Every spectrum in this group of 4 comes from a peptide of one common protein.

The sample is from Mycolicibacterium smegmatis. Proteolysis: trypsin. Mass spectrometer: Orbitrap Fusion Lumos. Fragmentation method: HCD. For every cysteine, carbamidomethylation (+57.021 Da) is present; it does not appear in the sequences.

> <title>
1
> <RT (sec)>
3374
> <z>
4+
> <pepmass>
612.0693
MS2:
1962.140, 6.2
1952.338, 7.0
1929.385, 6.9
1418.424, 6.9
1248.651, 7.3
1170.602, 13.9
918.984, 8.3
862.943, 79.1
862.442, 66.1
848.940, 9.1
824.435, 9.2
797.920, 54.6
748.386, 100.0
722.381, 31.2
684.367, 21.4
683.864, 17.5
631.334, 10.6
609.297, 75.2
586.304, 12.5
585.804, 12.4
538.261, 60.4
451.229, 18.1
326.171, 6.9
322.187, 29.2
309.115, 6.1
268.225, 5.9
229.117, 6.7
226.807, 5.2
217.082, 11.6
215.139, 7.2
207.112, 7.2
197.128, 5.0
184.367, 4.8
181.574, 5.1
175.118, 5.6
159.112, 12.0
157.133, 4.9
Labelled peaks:
y1 +R 175.118
y2 +F 322.187
y3 +E 451.229
y4 +S 538.261
y5 +A 609.297
y6 +L 722.381
b9 1170.602
b9^2 585.804
b11^2 +PV 683.864
b12^2 +E 748.386
b13^2 +V 797.920
b14^2 +E 862.442
b15^2 +L 918.984
a2 207.112
int(PV) 197.128
int(SE) 217.082
int(VE) 229.117
int(PVE) 326.171
b9^2 M+1 586.304
b11^2 M+1 684.367
b14^2 M+1 862.943
Top candidate: YAIEHWTRLPVEVELASEFR (almost certain)

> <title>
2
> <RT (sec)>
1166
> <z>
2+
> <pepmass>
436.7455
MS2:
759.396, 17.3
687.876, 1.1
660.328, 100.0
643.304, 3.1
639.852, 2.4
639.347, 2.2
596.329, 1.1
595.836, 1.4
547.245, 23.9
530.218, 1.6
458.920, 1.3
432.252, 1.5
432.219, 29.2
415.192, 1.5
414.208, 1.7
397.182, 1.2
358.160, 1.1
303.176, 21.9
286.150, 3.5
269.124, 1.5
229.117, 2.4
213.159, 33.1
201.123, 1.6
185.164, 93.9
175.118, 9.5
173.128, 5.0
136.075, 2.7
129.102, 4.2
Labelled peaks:
y1 +R 175.118
y2 +Q 303.176
y3 +E 432.219
y4 +D 547.245
y5 +L 660.328
y6 +V 759.396
b2 +IV 213.159
y2-NH3 286.150
y3-H2O 414.208
y3-NH3 415.192
y4-NH3 530.218
y5-NH3 643.304
a2 185.164
int(LD-CO) 201.123
int(LD) 229.117
int(LDE) 358.160
Top candidate: IVLDEQR (almost certain)

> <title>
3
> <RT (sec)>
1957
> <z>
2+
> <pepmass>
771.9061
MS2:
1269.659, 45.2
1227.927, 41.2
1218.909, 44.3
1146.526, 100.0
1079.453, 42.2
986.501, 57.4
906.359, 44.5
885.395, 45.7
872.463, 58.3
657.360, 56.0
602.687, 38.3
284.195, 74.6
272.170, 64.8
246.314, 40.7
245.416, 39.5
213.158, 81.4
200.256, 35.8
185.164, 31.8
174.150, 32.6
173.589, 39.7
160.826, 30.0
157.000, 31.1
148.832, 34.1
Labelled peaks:
y2 +PR 272.170
y6 657.360
y9 +NTN 986.501
y10 +C 1146.526
b2 +VL 213.158
b3 +A 284.195
a2 185.164
Top candidate: VLAICNTNGSQIPR (almost certain)

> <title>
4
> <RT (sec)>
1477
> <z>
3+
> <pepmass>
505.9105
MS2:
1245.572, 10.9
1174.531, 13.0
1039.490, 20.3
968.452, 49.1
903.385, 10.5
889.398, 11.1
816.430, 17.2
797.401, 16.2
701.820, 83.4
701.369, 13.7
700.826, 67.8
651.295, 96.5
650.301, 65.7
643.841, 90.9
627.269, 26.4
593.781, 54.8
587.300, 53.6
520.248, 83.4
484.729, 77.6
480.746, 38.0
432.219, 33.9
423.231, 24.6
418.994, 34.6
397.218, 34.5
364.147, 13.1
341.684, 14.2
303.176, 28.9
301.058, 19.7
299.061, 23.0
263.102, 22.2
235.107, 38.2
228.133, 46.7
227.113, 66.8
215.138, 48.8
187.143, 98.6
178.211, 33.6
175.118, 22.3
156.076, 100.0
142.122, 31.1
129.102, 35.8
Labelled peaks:
y1 +R 175.118
y3 +AG 303.176
y4 +E 432.219
y6^2 +HL 341.684
y9 +GND 968.452
y9^2 484.729
y10 +A 1039.490
y10^2 520.248
y11^2 +F 593.781
y12^2 +D 651.295
y13^2 +T 701.820
b2 +IT 215.138
a2 187.143
int(DF-CO) 235.107
int(DF) 263.102
int(TDF) 364.147
Top candidate: ITDFAGNDHLEAGR (almost certain)

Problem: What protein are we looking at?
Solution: Glutamine--fructose-6-phosphate aminotransferase [isomerizing] (glmS, O68956).

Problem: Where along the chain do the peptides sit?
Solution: ITDFAGNDHLEAGR (233-246), IVLDEQR (293-299), YAIEHWTRLPVEVELASEFR (328-347), VLAICNTNGSQIPR (385-398).

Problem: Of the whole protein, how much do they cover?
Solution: They cover 55 of 628 residues (9%).